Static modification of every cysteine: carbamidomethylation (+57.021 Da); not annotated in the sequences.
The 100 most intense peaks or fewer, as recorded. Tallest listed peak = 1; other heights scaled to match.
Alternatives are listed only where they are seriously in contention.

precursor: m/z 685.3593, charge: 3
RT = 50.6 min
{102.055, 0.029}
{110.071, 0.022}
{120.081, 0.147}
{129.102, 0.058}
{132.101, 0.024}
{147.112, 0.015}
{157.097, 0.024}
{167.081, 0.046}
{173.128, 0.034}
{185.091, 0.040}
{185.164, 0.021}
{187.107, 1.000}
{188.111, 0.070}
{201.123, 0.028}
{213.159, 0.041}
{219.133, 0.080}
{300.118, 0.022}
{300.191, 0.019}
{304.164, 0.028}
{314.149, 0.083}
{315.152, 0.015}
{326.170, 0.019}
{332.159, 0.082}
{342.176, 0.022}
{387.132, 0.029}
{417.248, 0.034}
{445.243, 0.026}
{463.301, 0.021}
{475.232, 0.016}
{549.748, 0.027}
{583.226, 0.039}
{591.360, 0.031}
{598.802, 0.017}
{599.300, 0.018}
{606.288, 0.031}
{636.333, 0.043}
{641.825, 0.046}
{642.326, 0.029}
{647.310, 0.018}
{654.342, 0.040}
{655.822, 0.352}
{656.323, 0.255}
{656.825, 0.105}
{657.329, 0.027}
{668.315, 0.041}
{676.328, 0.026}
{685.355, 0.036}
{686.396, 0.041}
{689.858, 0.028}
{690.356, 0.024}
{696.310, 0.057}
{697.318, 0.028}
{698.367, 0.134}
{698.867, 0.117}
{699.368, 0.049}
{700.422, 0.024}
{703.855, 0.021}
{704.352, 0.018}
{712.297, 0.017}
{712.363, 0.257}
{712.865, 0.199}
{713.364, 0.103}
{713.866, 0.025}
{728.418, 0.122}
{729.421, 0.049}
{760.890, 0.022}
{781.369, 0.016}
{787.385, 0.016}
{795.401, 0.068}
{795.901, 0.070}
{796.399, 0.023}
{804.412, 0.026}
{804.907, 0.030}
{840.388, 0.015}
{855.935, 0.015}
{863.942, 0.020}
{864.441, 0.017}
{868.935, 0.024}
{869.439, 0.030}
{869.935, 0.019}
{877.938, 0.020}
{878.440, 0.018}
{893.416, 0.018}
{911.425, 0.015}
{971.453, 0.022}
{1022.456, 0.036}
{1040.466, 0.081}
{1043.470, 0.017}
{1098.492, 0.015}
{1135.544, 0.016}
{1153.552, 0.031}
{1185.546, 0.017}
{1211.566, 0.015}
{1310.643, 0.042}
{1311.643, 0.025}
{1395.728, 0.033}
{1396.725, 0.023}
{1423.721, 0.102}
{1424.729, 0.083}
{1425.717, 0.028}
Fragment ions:
| m/z | ion |
|---|---|
| 187.11 | y2 |
| 655.82 | b11++ |
| 712.36 | b12++ |
| 656.32 | b11++ M+1 |
| 712.87 | b12++ M+1 |
| 120.08 | imm. F |
| 728.42 | b6 |
| 656.83 | b11++ M+2 |
| 713.36 | b12++ M+2 |
| 1423.72 | b12 |
| 314.15 | internal PSF-H2O |
| 1424.73 | b12 M+1 |
| 332.16 | internal PSF |
| 188.11 | y2 M+1 |
| 795.90 | b14-H2O++ M+1 |
| 795.40 | b14-H2O++ |
| 696.31 | internal PPCNNI |
| 729.42 | b6 M+1 |
| 167.08 | internal PS-H2O |
| 1310.64 | b11 |
| 213.16 | b2 |
| 185.09 | internal PS |
| 583.23 | internal PPCNN |
| 685.36 | precursor+++ |
| 1395.73 | a12 |
| 591.36 | b5 |
| 869.44 | b15-H2O++ M+1 |
| 804.91 | b14++ M+1 |
| 697.32 | internal PPCNNI M+1 |
| 657.33 | b11++ M+3 |
| 445.24 | internal IPSF |
| 804.41 | b14++ |
| 713.87 | b12++ M+3 |
| 1311.64 | b11 M+1 |
| 868.94 | b15-H2O++ |
| 157.10 | internal PS-CO |
| 700.42 | a6 |
| 1396.73 | a12 M+1 |
| 796.40 | b14-H2O++ M+2 |
| 110.07 | imm. H |
| 760.89 | b13++ |
| 342.18 | internal NNI |
| 463.30 | b4 |
| 703.86 | b12-NH3++ |
| 185.16 | a2 |
| 877.94 | b15++ |
| 869.94 | b15-H2O++ M+2 |
| 300.19 | y3 |
| 599.30 | b10++ M+1 |
| 878.44 | b15++ M+1 |
| 647.31 | b11-NH3++ |
| 704.35 | b12-NH3++ M+1 |
| 598.80 | b10++ |
| 787.39 | y14-H2O++ |
| 315.15 | internal PSF-H2O M+1 |
Plausible peptides:
1) VILHQHPPCNNIPSFLPA [99%]
PTMs: only the fixed ones
Mass error: -0.3 ppm
Explained intensity: 73%
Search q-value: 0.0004
Protein: Failed axon connections homolog (LOC116292858, A0A6P8HM51)
Position in protein: 66-83

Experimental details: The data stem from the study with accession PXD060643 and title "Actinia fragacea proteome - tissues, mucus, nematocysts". Source species: Actinia fragacea. Sample conditions: extract: SDT buffer protein extract, trypsin digest. Protein digestion was performed with trypsin. Which instrument? Q Exactive HF.